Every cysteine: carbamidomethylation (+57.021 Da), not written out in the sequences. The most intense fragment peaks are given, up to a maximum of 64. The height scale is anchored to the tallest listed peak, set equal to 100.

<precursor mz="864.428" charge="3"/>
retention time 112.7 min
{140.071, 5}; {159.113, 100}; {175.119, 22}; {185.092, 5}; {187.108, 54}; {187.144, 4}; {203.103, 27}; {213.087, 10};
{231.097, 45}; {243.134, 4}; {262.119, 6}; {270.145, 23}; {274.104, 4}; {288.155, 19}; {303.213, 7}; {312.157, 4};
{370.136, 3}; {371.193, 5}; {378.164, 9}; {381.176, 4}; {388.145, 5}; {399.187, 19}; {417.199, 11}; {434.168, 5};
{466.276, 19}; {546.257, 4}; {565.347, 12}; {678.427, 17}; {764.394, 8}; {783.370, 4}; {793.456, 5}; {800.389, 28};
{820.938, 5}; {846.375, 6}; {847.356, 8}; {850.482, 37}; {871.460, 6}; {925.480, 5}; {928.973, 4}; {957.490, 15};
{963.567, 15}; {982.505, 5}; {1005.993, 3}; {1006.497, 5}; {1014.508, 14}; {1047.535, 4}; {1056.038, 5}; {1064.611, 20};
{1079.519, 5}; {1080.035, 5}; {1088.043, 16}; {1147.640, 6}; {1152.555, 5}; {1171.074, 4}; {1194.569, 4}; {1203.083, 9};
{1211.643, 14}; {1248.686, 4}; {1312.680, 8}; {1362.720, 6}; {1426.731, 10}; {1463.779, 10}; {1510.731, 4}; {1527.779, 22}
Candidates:
#1 SVTEFNGDTITNTM[+15.9949]TLGDIVYKR	firm
Calculated monoisotopic mass: 2590.2585 Da
Explained intensity: 87%
Cleavages seen: 21 of 22
Protein: Fatty acid-binding protein, liver (Fabp1, P02692)
Protein positions: 100-122
Species: Rattus norvegicus
Order not shown by the fragments: S1-V2
Identified fragments: 175.12 (y1+), 303.21 (y2+), 466.28 (y3+), 565.35 (y4+), 678.43 (y5+), 793.46 (y6+), 850.48 (y7+), 963.57 (y8+), 1064.61 (y9+), 1211.64 (y10+), 1312.68 (y11+), 1426.73 (y12+), 1527.78 (y13+), 764.39 (y13++), 820.94 (y14++), 871.46 (y15++), 928.97 (y16++), 957.49 (y17++), 1014.51 (y18++), 1088.04 (y19++), 1152.56 (y20++), 1203.08 (y21++), 187.11 (b2+), 288.16 (b3+), 417.20 (b4+), 1147.64 (y10-CH4SO+), 1248.69 (y11-CH4SO+), 1463.78 (y13-CH4SO+), 925.48 (y17-CH4SO++), 982.51 (y18-CH4SO++), 1005.99 (y18-NH3++), 1056.04 (y19-CH4SO++), 1079.52 (y19-NH3++), 1194.57 (y21-NH3++), 270.15 (b3-H2O+), 399.19 (b4-H2O+), 546.26 (b5-H2O+), 159.11 (a2+), 203.10 (int(TE-CO)), 213.09 (int(TE-H2O)), 231.10 (int(TE)), 262.12 (int(FN)), 274.10 (int(GDT)), 378.16 (int(TEF)), 388.15 (int(NGDT)), 434.17 (int(FNGD)), 1006.50 (y18-NH3++ isotope)

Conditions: Origin (species): Rattus norvegicus. The sample: strain: Sprague-Dawley; material: liver; treatment: none (standard diet alone); dose: 0 mg/kg body weight; medium: standard diet; time: 12 weeks. Digested with trypsin. Measured on Q Exactive (HCD).